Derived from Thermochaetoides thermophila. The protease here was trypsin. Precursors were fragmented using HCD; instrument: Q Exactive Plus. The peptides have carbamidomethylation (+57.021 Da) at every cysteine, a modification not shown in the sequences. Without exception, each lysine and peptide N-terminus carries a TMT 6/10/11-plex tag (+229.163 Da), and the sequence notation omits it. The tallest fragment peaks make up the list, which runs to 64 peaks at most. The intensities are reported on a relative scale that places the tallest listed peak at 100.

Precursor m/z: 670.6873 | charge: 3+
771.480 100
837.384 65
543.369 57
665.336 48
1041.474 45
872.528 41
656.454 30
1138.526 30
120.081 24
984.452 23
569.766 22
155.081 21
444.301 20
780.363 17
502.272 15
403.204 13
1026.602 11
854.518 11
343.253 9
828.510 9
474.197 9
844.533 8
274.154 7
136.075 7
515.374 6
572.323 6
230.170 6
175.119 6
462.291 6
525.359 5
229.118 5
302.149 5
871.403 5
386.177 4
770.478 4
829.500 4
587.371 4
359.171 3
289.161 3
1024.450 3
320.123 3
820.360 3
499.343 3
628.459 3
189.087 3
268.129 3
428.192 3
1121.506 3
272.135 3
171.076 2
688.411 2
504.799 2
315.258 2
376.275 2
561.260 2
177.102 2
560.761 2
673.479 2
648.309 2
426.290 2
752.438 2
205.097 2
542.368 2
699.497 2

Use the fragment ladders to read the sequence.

The precursor m/z of 670.6873 at charge 3+ translates to a neutral mass of 2009.040 Da.

y ladder, read from the C-terminal end, beginning with water plus a proton (19.018):
y1 175.119: +156.101 = R
y2 289.161: +114.042 = N
y3 403.204: +114.043 = N
y4 502.272: +99.068 = V
y5 665.336: +163.064 = Y
y6 780.363: +115.027 = D
y7 837.384: +57.021 = G
y8 984.452: +147.068 = F
y9 1041.474: +57.022 = G
y10 1138.526: +97.052 = P
From the last y ion to the intact peptide (MH+): 871.52 = a stretch that the mass alone does not identify

The b ions, taken from the N-terminus, build up from a proton (1.007):
b1 343.253: +342.246 = L/I with the terminal +229.16
b2 444.301: +101.048 = T
b3 543.369: +99.068 = V
b4 656.454: +113.085 = L/I
b5 771.480: +115.026 = D
b6 872.528: +101.048 = T
b8 1026.602: +154.074 = a gap consistent with G + P

For the matched peptide, LTVIDTPGFGDYVNNR, the calculated mass is 2009.042 Da. Telling L from I takes more than these masses.

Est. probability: 0.99
Peaks accounted for: b5 (771.480), y7 (837.384), b3 (543.369), y5 (665.336), y9 (1041.474), b6 (872.528), b4 (656.454), y10 (1138.526), imm F (120.081), y8 (984.452), y10^2 (569.766), int(PG) (155.081), b2 (444.301), y6 (780.363), y4 (502.272), y3 (403.204), b8 (1026.602), b6-H2O (854.518), b1 (343.253), int(PGFGD) (474.197), a6 (844.533), imm Y (136.075), a3 (515.374), tag ion (230.170), y1 (175.119), b3-H2O (525.359), int(ID) (229.118), int(PGF) (302.149), y3-NH3 (386.177), int(PGFG) (359.171), y2 (289.161), y9-NH3 (1024.450), int(FGD) (320.123), y7-NH3 (820.360), a4 (628.459), y10-NH3 (1121.506), y2-NH3 (272.135), a1 (315.258), y10-H2O^2 iso1 (561.260), int(GF-CO) (177.102), y10-H2O^2 (560.761), y5-NH3 (648.309), b2-H2O (426.290), int(GF) (205.097)